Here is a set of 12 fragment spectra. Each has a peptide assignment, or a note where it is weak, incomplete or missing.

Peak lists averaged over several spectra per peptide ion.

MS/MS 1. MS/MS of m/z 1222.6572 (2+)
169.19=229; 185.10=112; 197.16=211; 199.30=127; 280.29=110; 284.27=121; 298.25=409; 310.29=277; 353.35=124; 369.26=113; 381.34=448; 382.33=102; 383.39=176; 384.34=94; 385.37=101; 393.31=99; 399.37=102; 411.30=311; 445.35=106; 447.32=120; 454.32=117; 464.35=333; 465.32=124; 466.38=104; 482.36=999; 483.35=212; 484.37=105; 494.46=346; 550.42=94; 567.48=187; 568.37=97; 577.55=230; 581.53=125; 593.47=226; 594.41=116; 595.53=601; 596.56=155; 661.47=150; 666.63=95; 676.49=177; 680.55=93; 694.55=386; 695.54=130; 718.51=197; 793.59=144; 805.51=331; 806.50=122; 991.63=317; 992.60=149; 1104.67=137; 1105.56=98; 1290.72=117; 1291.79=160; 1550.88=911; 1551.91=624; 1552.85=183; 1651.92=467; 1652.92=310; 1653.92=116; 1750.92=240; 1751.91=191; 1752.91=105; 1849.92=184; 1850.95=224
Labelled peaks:
y5: 445.35
y7 +SE: 661.47
y8 +G: 718.51
y9 +S: 805.51
y11 +IW: 1104.67
y13 +GE: 1290.72
y15 +PY: 1550.88
y16 +T: 1651.92
y17 +V: 1750.92
y18 +V: 1849.92
b2 +TP: 199.30
b3 +V: 298.25
b4 +L: 411.30
b5 +A: 482.36
b6 +I: 595.53
b7 +V: 694.55
b8 +V: 793.59
b3-H2O: 280.29
b4-H2O: 393.31
b5-H2O: 464.35
b6-H2O: 577.55
b7-H2O: 676.49
a4: 383.39
a5: 454.32
a6: 567.48
a7: 666.63
y10 or b10: 991.63
b5-H2O iso1: 465.32
b5 iso1: 483.35
b6 iso1: 596.56
b7 iso1: 695.54
y9 iso1: 806.50
y11 iso1: 1105.56
y15 iso1: 1551.91
y16 iso1: 1652.92
y17 iso1: 1751.91
y18 iso1: 1850.95
Possible sequences:
- TPVLAIVVTPYGEIWSGSEGGAIK	0.99
Formula: C113H178N26O34

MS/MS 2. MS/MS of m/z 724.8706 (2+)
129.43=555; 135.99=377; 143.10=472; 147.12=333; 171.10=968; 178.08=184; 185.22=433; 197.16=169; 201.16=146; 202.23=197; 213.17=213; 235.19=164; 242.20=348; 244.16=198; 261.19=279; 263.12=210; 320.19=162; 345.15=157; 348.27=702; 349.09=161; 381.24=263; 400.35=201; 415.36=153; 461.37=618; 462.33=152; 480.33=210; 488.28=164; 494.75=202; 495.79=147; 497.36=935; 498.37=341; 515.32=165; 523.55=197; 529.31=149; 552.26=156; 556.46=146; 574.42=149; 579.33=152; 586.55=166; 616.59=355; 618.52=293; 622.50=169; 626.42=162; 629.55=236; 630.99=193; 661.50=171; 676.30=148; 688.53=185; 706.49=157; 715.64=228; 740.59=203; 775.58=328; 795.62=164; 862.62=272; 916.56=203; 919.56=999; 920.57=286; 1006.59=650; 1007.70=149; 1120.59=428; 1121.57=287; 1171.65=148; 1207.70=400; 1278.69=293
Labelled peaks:
y1 +K: 147.12
y2 +N: 261.19
y3 +S: 348.27
y4 +L: 461.37
y5 +L: 574.42
y6 +N: 688.53
y7 +S: 775.58
y8 +S: 862.62
y9 +G: 919.56
y10 +S: 1006.59
y11 +N: 1120.59
y12 +S: 1207.70
y13 +A: 1278.69
b2 +VA: 171.10
b3 +A: 242.20
y2-NH3: 244.16
y5-H2O: 556.46
b13-NH3: 1171.65
a2: 143.10
a5: 415.36
y4 iso1: 462.33
y9 iso1: 920.57
y10 iso1: 1007.70
y11 iso1: 1121.57
Possible sequences:
- VAASNSGSSNLLSNK	0.99
Formula: C58H101N19O24

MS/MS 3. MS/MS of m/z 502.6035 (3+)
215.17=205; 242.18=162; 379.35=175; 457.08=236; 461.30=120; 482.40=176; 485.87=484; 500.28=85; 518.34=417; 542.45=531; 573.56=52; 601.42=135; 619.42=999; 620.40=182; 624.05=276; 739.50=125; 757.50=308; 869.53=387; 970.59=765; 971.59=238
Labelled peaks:
y4: 518.34
y5 +T: 619.42
y7 +IH: 869.53
y8 +T: 970.59
y8++: 485.87
y9++ +I: 542.45
y10++ +Y: 624.05
y4-H2O: 500.28
y5-H2O: 601.42
y6-NH3: 739.50
b3-H2O: 242.18
y5 iso1: 620.40
y8 iso1: 971.59
Possible sequences:
- TGTYITIHTTIER	0.99
Formula: C66H108N18O22

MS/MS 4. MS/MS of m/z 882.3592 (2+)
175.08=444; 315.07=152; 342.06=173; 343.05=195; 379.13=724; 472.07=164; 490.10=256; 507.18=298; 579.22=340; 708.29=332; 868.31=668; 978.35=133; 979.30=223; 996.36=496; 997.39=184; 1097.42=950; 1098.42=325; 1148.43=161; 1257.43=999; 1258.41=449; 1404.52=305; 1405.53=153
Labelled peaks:
y1 +R: 175.08
y3 +GF: 379.13
y5 +AE: 579.22
y6 +E: 708.29
y7 +C[+57.0215]: 868.31
y8 +Q: 996.36
y9 +T: 1097.42
y10 +C[+57.0215]: 1257.43
y11 +F: 1404.52
b5: 507.18
y8-H2O: 978.35
y8-NH3: 979.30
b4-H2O: 342.06
b4-NH3: 343.05
b5-NH3: 490.10
y8 iso1: 997.39
y9 iso1: 1098.42
y10 iso1: 1258.41
y11 iso1: 1405.53
Possible sequences:
- STGNFC[+57.0215]TQC[+57.0215]EAEGFR	0.99
Formula: C71H106N22O27S2

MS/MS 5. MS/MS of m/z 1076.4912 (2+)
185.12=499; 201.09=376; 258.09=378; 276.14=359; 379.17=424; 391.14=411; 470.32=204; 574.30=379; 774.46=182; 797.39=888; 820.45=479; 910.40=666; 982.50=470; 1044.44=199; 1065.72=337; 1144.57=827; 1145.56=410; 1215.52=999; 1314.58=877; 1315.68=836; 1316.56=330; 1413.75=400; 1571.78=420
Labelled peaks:
y2 +EK: 276.14
y3 +D: 391.14
y6 +EYN: 797.39
y7 +L: 910.40
y9 +YA: 1144.57
y10 +A: 1215.52
y11 +V: 1314.58
y12 +V: 1413.75
y14 +GT: 1571.78
b4: 379.17
b9-H2O: 820.45
y9 iso1: 1145.56
y11 iso1: 1315.68
Possible sequences:
- SSGM[+15.9949]TTGTVVAYALEYNDEK	0.99
Formula: C91H142N22O36S

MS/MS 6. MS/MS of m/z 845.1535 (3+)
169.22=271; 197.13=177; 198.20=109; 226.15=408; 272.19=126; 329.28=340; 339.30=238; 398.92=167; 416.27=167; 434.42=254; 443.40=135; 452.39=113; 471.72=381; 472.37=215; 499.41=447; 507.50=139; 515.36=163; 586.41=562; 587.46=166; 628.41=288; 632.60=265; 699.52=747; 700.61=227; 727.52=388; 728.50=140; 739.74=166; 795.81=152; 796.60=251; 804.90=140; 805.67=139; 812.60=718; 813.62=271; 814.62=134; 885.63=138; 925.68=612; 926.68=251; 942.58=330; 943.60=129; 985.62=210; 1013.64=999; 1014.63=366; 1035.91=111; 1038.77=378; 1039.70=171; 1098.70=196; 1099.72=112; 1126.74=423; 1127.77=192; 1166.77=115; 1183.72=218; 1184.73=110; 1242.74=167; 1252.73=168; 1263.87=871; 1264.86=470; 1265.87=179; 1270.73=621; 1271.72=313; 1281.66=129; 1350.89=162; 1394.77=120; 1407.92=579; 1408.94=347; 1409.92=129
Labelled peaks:
y2 +PR: 272.19
y3 +G: 329.28
y5 +GI: 499.41
y6 +S: 586.41
y7 +L: 699.52
y8 +L: 812.60
y9 +L: 925.68
y10 +L: 1038.77
y11 +Q: 1166.77
y12 +P: 1263.87
y12++: 632.60
y13 +S: 1350.89
y14 +G: 1407.92
b4: 416.27
b5 +V: 515.36
b6 +I: 628.41
b7 +V: 727.52
b9 +SA: 885.63
b9++: 443.40
b10 +G: 942.58
b10++: 471.72
b11 +A: 1013.64
b11++: 507.50
b12 +I: 1126.74
b13 +G: 1183.72
b14 +S: 1270.73
b17++ +PQL: 804.90
b2-NH3: 197.13
b14-H2O: 1252.73
a11: 985.62
a12: 1098.70
y6 iso1: 587.46
y7 iso1: 700.61
b7 iso1: 728.50
y8 iso1: 813.62
y9 iso1: 926.68
b10 iso1: 943.60
b11 iso1: 1014.63
y10 iso1: 1039.70
b12 iso1: 1127.77
b13 iso1: 1184.73
y12 iso1: 1264.86
b14 iso1: 1271.72
y14 iso1: 1408.94
Possible sequences:
- RGSDVIVSAGAIGSPQLLLLSGIGPR	0.99
Formula: C111H193N33O34

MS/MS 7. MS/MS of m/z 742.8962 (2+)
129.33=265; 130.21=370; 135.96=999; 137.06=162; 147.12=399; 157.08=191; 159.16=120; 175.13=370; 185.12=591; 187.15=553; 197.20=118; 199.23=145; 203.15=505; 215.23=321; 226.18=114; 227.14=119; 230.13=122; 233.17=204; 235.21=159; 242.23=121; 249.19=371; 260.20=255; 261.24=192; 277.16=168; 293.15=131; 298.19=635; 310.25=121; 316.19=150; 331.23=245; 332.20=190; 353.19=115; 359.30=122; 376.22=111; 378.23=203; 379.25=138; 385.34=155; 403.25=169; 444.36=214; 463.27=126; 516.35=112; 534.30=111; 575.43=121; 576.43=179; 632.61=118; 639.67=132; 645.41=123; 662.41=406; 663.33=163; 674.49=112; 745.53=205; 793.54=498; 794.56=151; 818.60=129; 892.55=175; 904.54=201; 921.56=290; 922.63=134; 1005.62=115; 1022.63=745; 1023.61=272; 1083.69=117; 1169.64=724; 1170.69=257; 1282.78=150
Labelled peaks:
y1 +K: 147.12
y2 +I: 260.20
y3 +A: 331.23
y4 +L: 444.36
y5 +M: 575.43
y6 +S: 662.41
y7 +M: 793.54
y8 +Q: 921.56
y9 +T: 1022.63
y10 +F: 1169.64
y11 +I: 1282.78
b2 +TT: 203.15
b3 +I: 316.19
b4 +F: 463.27
y2-H2O: 242.23
y6-NH3: 645.41
y8-NH3: 904.54
b2-H2O: 185.12
b3-H2O: 298.19
b8-H2O: 892.55
a2: 175.13
y6 iso1: 663.33
y7 iso1: 794.56
y8 iso1: 922.63
y9 iso1: 1023.61
y10 iso1: 1170.69
Possible sequences:
- TTIFTQMSMLAIK	0.99
Formula: C66H113N15O19S2

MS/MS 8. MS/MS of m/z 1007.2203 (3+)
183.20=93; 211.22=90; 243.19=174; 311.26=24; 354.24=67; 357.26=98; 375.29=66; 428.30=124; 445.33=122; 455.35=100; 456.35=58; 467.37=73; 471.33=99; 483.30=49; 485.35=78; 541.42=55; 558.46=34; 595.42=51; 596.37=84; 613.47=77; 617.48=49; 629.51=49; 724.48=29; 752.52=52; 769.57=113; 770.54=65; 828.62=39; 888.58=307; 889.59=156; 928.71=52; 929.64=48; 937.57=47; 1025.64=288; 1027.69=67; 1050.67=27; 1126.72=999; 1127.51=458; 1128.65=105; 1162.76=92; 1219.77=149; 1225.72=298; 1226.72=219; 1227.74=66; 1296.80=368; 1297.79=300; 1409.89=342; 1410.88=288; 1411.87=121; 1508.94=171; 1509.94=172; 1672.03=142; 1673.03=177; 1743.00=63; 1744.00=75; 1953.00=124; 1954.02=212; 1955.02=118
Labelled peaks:
y3 +AER: 375.29
y5 +EI: 617.48
y8 +GLT: 888.58
y9 +H: 1025.64
y10 +T: 1126.72
y11 +V: 1225.72
y12 +A: 1296.80
y13 +L: 1409.89
y14 +V: 1508.94
y15 +Y: 1672.03
y16 +A: 1743.00
y17++ +L: 928.71
b4: 455.35
b7 +ENA: 769.57
y3-H2O: 357.26
y4-NH3: 471.33
b2-H2O: 211.22
b7-NH3: 752.52
b9-NH3: 937.57
b10-NH3: 1050.67
b7 iso1: 770.54
y8 iso1: 889.59
y11 iso1: 1226.72
y12 iso1: 1297.79
y13 iso1: 1410.88
y14 iso1: 1509.94
y15 iso1: 1673.03
y16 iso1: 1744.00
Possible sequences:
- VEILENAGQLPLAYVLAVTHGLTEIAER	0.99
Formula: C136H223N35O42

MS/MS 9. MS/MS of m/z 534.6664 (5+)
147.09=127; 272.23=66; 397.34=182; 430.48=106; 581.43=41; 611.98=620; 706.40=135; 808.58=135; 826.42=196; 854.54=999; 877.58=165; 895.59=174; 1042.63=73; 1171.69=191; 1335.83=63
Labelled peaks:
y1 +K: 147.09
y3 +LH: 397.34
y10++: 611.98
y11 +I: 1335.83
b7: 808.58
b8 +S: 895.59
b9 +F: 1042.63
b10 +E: 1171.69
b8-H2O: 877.58
Possible sequences:
- RPIVPNMSFEYIDSEIHEDLHK	0.90
Formula: C119H181N31O37S

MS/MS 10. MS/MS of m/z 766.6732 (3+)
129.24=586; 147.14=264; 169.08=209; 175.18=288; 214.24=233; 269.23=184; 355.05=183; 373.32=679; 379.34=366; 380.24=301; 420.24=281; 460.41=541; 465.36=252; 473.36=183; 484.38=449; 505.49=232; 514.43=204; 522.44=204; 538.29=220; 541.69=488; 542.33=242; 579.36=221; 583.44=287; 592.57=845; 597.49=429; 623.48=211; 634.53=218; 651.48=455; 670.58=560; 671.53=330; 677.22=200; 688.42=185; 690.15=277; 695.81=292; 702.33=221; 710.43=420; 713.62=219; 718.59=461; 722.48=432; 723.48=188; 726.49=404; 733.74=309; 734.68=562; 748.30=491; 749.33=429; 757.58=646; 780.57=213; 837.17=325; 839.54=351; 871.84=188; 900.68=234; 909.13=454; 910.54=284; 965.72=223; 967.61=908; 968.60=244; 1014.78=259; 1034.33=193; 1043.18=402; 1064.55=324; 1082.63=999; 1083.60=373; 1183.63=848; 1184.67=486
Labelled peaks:
y1 +K: 147.14
y3 +PE: 373.32
y4 +S: 460.41
y5 +H: 597.49
y6 +E: 726.49
y7 +L: 839.54
y7++: 420.24
y8 +A: 910.54
y9 +G: 967.61
y9++: 484.38
y10 +N[+0.9840]: 1082.63
y11 +T: 1183.63
y11++: 592.57
y14++ +NGA: 713.62
y16++ +C[+57.0215]S: 837.17
y18++ +GS: 909.13
y20++ +PN: 1014.78
y21++ +G: 1043.18
y21+++: 695.81
y22+++ +N: 733.74
b2 +VN: 214.24
y1-H2O: 129.24
y5-H2O: 579.36
y11-H2O++: 583.44
b5-NH3: 465.36
y9 iso1: 968.60
y10 iso1: 1083.60
y11 iso1: 1184.67
Possible sequences:
- VNGPNGSC[+57.0215]SNGATN[+0.9840]GALEHSPEK	0.98
Formula: C91H144N30O38S

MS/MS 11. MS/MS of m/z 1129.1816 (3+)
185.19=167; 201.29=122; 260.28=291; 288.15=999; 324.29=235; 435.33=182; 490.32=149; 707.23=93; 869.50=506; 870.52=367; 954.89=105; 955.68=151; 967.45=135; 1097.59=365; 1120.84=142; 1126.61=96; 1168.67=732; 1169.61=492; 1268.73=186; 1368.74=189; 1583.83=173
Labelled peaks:
y2 +LK: 260.28
y4 +DD: 490.32
y8: 869.50
y8++: 435.33
y10 +LD: 1097.59
y11 +A: 1168.67
y13 +TV: 1368.74
y15 +TN: 1583.83
y18++ +PEV: 954.89
b3 +SEA: 288.15
b4++ +I: 201.29
y9-NH3: 967.45
y11 iso1: 1169.61
Possible sequences:
- SEAIGDFSEENNSPPEVTNTVALDGNHADDLK	0.90
Formula: C141H217N39O58

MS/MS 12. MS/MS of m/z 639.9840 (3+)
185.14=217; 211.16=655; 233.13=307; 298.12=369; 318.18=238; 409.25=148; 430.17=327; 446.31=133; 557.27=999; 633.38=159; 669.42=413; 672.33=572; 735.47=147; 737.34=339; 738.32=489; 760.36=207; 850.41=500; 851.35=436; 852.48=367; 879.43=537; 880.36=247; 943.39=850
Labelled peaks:
y8: 943.39
Possible sequences:
- VDPISQFSTPITSHM[+15.9949]NK	0.60

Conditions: The biological material was derived from Zea mays. Fragment ions were generated by HCD. Low-resolution MS/MS; allow 0.5 m/z on fragment masses.